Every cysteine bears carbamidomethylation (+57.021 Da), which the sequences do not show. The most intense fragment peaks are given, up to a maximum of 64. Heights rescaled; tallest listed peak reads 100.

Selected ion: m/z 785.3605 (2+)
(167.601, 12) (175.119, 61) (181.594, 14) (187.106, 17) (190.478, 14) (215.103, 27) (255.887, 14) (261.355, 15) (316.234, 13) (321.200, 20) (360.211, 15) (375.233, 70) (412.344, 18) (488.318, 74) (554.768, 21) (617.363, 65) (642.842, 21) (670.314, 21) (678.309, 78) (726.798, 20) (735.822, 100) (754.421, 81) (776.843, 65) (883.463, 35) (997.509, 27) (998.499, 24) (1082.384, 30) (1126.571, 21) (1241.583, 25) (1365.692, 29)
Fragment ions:
735.82  y12^2
754.42  y6
678.31  y11^2
488.32  y4
375.23  y3
617.36  y5
776.84  precursor-NH3^2
175.12  y1
883.46  y7
1082.38  b9
215.10  b2
997.51  y8
1241.58  y10
1126.57  y9
554.77  y9-H2O^2
187.11  a2
Putative IDs:
* VDNDENEHQ[Deamidated]LSLR | 99%
PTMs: deamidation on Q9 | Formula: C63H100N20O27 | Mass error: -0.1 ppm | Source protein: Nucleophosmin (NPM1, P06748) | Residues: 33-45 | Taxon: Homo sapiens

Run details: organism=Homo sapiens. The sample: strain: U2OS; material: whole cell lysate; method: SILAC (light vs heavy arginine), Q Exactive Top10 DDA. Digestion: trypsin. Precursors were fragmented using HCD.